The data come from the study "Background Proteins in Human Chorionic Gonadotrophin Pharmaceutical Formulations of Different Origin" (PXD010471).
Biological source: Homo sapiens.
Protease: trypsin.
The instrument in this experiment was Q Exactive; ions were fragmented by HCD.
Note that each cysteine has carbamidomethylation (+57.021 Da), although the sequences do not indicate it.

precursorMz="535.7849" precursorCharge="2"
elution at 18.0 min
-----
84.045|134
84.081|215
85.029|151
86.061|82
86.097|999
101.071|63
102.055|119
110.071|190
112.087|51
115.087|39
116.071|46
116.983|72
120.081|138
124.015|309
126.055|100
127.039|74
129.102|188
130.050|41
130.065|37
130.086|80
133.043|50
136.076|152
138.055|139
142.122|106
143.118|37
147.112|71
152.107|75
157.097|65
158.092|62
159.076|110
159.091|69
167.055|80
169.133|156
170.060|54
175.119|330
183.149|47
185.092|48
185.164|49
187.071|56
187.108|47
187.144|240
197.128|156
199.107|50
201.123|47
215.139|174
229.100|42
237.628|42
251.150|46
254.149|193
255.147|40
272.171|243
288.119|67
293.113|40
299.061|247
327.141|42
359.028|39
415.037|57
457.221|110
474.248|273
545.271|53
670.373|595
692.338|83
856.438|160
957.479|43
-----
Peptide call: LTGEPVPMAR
Reliability: very strong
Theoretical neutral mass: 1069.5590 Da
Precursor error: -3.5 ppm
Intensity explained: 49%
Bonds covered: 5 of 9
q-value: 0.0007
Neutral mass: 1069.555 Da
Peptide ends: one end was not made by the enzyme
Order taken from the database: G3-E4, P5-V6, P7-A9
Marked peaks:
imm. E-H2O	84.045
imm. L/I	86.097
imm. E	102.055
imm. R-NH3	112.087
y1-NH3+	158.092
int. TG	159.076
y1+	175.119
int. GE	187.071
a2+	187.144
b2-H2O+	197.128
b2+	215.139
int. PM	229.100
b3-H2O+	254.149
int. TGE	288.119
y4-NH3+	457.221
y4+	474.248
y6+	670.373
y8+	856.438
y9+	957.479